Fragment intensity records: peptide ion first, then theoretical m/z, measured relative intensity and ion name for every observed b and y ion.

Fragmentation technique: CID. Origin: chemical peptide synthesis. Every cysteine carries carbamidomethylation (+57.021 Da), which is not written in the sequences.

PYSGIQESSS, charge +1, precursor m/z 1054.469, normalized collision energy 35
348.155 (60) <b3>
405.177 (80) <b4>
409.157 (10) <y4>
518.261 (390) <b5>
537.215 (260) <y5>
646.320 (599) <b6>
650.299 (30) <y6>
707.321 (40) <y7>
775.362 (999) <b7>
794.353 (330) <y8>
862.394 (629) <b8>
949.426 (699) <b9>
957.416 (100) <y9>

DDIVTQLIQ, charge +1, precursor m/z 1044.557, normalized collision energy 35
344.145 (10) <b3>
443.214 (20) <b4>
501.303 (20) <y4>
544.261 (10) <b5>
602.351 (50) <y5>
672.320 (60) <b6>
701.419 (20) <y6>
785.404 (490) <b7>
814.503 (10) <y7>
898.488 (999) <b8>
929.530 (10) <y8>

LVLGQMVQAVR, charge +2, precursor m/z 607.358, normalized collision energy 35
175.119 (70) <y1>
213.160 (170) <b2>
274.187 (120) <y2>
326.244 (90) <b3>
345.224 (290) <y3>
352.200 (60) <y6²⁺>
383.265 (40) <b4>
416.229 (60) <y7²⁺>
444.740 (80) <y8²⁺>
473.283 (380) <y4>
501.282 (999) <y9²⁺>
511.324 (170) <b5>
550.816 (759) <y10²⁺>
572.352 (350) <y5>
642.364 (150) <b6>
703.392 (330) <y6>
741.433 (190) <b7>
831.451 (200) <y7>
869.491 (130) <b8>
888.472 (549) <y8>
940.528 (140) <b9>
1001.556 (569) <y9>
1039.597 (390) <b10>
1100.625 (40) <y10>

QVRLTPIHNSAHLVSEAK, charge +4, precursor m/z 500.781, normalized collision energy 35
147.113 (10) <y1>
217.616 (52) <y4²⁺>
218.150 (562) <y2>
228.134 (21) <b2>
299.687 (62) <b5²⁺>
315.859 (31) <b8³⁺>
323.692 (83) <y6²⁺>
347.193 (21) <y3>
348.214 (146) <b6²⁺>
382.884 (21) <b10³⁺>
384.235 (31) <b3>
392.222 (146) <y7²⁺>
398.207 (354) <y11³⁺>
404.756 (21) <b7²⁺>
427.740 (52) <y8²⁺>
434.225 (291) <y4>
435.902 (42) <y12³⁺>
452.249 (697) <b12³⁺>
468.253 (250) <y13³⁺>
471.256 (94) <y9²⁺>
473.285 (219) <b8²⁺>
489.944 (395) <b13³⁺>
522.967 (333) <b14³⁺>
528.278 (302) <y10²⁺>
530.307 (62) <b9²⁺>
533.293 (489) <y5>
539.630 (10) <y15³⁺>
551.978 (219) <b15³⁺>
573.823 (62) <b10²⁺>
591.664 (73) <y16³⁺>
594.992 (999) <b16³⁺>
596.807 (479) <y11²⁺>
598.367 (177) <b5>
609.341 (270) <b11²⁺>
618.671 (250) <b17³⁺>
624.687 (146) <y17³⁺>
646.377 (323) <y6>
653.349 (31) <y12²⁺>
677.871 (812) <b12²⁺>
695.420 (31) <b6>
701.875 (343) <y13²⁺>
734.413 (156) <b13²⁺>
783.947 (177) <b14²⁺>
808.504 (187) <b7>
827.463 (21) <b15²⁺>
854.473 (21) <y8>
891.984 (21) <b16²⁺>
941.505 (21) <y9>
1055.548 (10) <y10>

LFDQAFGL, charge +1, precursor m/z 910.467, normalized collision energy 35
261.160 (20) <b2>
336.192 (10) <y3>
376.187 (120) <b3>
504.245 (100) <b4>
535.287 (90) <y5>
575.282 (480) <b5>
650.314 (140) <y6>
722.351 (999) <b6>
779.372 (509) <b7>
797.383 (40) <y7>

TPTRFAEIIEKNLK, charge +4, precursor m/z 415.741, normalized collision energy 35
199.108 (33) <b2>
211.131 (33) <y5³⁺>
302.166 (67) <b5²⁺>
316.192 (33) <y5²⁺>
372.734 (67) <y6²⁺>
402.206 (100) <b7²⁺>
429.276 (166) <y7²⁺>
487.952 (999) <y12³⁺>
493.798 (67) <y8²⁺>
502.335 (133) <y4>
505.284 (33) <b13³⁺>
515.290 (400) <b9²⁺>
529.316 (67) <y9²⁺>
631.377 (100) <y5>
744.461 (33) <y6>

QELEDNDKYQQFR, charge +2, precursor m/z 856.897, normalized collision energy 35
258.108 (48) <b2>
322.187 (95) <y2>
371.193 (95) <b3>
435.235 (95) <y6²⁺>
450.246 (143) <y3>
500.235 (143) <b4>
549.770 (476) <y8²⁺>
568.249 (143) <b9²⁺>
578.305 (380) <y4>
607.283 (380) <y9²⁺>
615.262 (190) <b5>
632.278 (48) <b10²⁺>
671.805 (238) <y10²⁺>
728.347 (999) <y11²⁺>
729.305 (380) <b6>
741.368 (571) <y5>
769.842 (143) <b12²⁺>
792.868 (904) <y12²⁺>
844.332 (48) <b7>
869.463 (380) <y6>
972.427 (95) <b8>
984.490 (190) <y7>
1098.533 (666) <y8>
1213.560 (333) <y9>
1263.549 (95) <b10>
1342.602 (95) <y10>

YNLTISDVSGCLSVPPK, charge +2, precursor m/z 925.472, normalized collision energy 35
278.114 (30) <b2>
341.218 (999) <y3>
391.198 (20) <b3>
429.231 (20) <y8²⁺>
440.287 (70) <y4>
472.747 (30) <y9²⁺>
492.245 (40) <b4>
522.281 (10) <y10²⁺>
527.319 (70) <y5>
605.329 (60) <b5>
623.311 (20) <y12²⁺>
640.403 (60) <y6>
679.853 (10) <y13²⁺>
692.361 (40) <b6>
730.377 (20) <y14²⁺>
786.919 (50) <y15²⁺>
800.433 (70) <y7>
807.388 (50) <b7>
843.940 (40) <y16²⁺>
857.455 (270) <y8>
906.457 (110) <b8>
944.487 (350) <y9>
993.489 (50) <b9>
1043.555 (120) <y10>
1050.510 (30) <b10>
1158.582 (130) <y11>
1210.541 (20) <b11>
1245.614 (519) <y12>
1323.625 (80) <b12>
1358.698 (100) <y13>
1410.657 (50) <b13>
1459.746 (110) <y14>
1509.725 (679) <b14>
1572.830 (10) <y15>

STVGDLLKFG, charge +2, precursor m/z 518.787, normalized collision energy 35
189.087 (60) <b2>
223.108 (559) <y2>
288.155 (20) <b3>
345.177 (30) <b4>
351.203 (340) <y3>
407.737 (170) <b8²⁺>
424.747 (210) <y8²⁺>
460.204 (100) <b5>
464.287 (190) <y4>
475.271 (120) <y9²⁺>
481.271 (509) <b9²⁺>
573.288 (100) <b6>
577.371 (90) <y5>
686.372 (400) <b7>
692.398 (100) <y6>
749.419 (370) <y7>
814.467 (999) <b8>
848.488 (240) <y8>
961.535 (10) <b9>

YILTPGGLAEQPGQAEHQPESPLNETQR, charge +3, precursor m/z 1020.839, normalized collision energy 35
491.286 (333) <b4>
959.456 (833) <y17²⁺>
1088.007 (333) <y19²⁺>
1123.525 (583) <y20²⁺>
1143.604 (166) <b11>
1170.575 (333) <y10>
1180.067 (166) <y21²⁺>
1208.578 (250) <y22²⁺>
1237.089 (416) <y23²⁺>
1336.139 (999) <y25²⁺>
1392.681 (833) <y26²⁺>

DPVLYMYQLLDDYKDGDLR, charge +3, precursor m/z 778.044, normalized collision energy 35
288.203 (100) <y2>
312.155 (120) <b3>
425.239 (120) <b4>
433.722 (10) <y7²⁺>
460.251 (20) <y4>
491.235 (30) <y8²⁺>
548.749 (50) <y9²⁺>
575.278 (30) <y5>
588.303 (80) <b5>
605.291 (50) <y10²⁺>
661.833 (50) <y11²⁺>
703.373 (50) <y6>
719.343 (90) <b6>
725.862 (60) <y12²⁺>
807.394 (180) <y13²⁺>
866.437 (30) <y7>
872.914 (330) <y14²⁺>
879.426 (30) <b14²⁺>
882.407 (40) <b7>
936.940 (20) <b15²⁺>
954.446 (999) <y15²⁺>
965.451 (10) <b16²⁺>
981.464 (30) <y8>
1010.988 (599) <y16²⁺>
1022.964 (110) <b17²⁺>
1060.522 (130) <y17²⁺>
1079.506 (30) <b18²⁺>
1096.491 (20) <y9>
1123.549 (30) <b9>
1209.575 (10) <y10>
1236.633 (20) <b10>
1351.660 (10) <b11>

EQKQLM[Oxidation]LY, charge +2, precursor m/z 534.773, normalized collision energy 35
182.081 (807) <y1>
258.108 (38) <b2>
295.165 (999) <y2>
387.694 (77) <b6²⁺>
442.201 (538) <y3>
444.236 (807) <b7²⁺>
514.262 (38) <b4>
555.285 (154) <y4>
627.346 (77) <b5>
683.343 (115) <y5>
774.381 (192) <b6>
811.438 (307) <y6>
887.466 (230) <b7>

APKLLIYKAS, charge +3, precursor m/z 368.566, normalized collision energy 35
169.097 (20) <b2>
234.626 (100) <y4²⁺>
262.184 (120) <b5²⁺>
291.168 (340) <y5²⁺>
297.192 (30) <b3>
305.182 (829) <y3>
318.726 (290) <b6²⁺>
347.710 (20) <y6²⁺>
400.257 (10) <b7²⁺>
410.276 (50) <b4>
468.245 (999) <y4>
499.823 (30) <b9²⁺>
516.826 (270) <y9²⁺>
523.360 (490) <b5>
581.329 (200) <y5>
636.444 (50) <b6>

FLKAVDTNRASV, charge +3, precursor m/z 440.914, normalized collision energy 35
205.118 (153) <y2>
261.160 (188) <b2>
276.155 (47) <y3>
280.184 (35) <b5²⁺>
324.177 (259) <y6²⁺>
337.697 (317) <b6²⁺>
381.691 (165) <y7²⁺>
388.221 (212) <b7²⁺>
389.255 (24) <b3>
431.225 (106) <y8²⁺>
432.257 (141) <y4>
460.292 (35) <b4>
523.293 (294) <b9²⁺>
530.791 (564) <y10²⁺>
546.299 (317) <y5>
558.812 (411) <b10²⁺>
559.360 (540) <b5>
587.333 (200) <y11²⁺>
602.328 (999) <b11²⁺>
647.347 (188) <y6>
674.387 (165) <b6>
762.374 (47) <y7>
775.435 (24) <b7>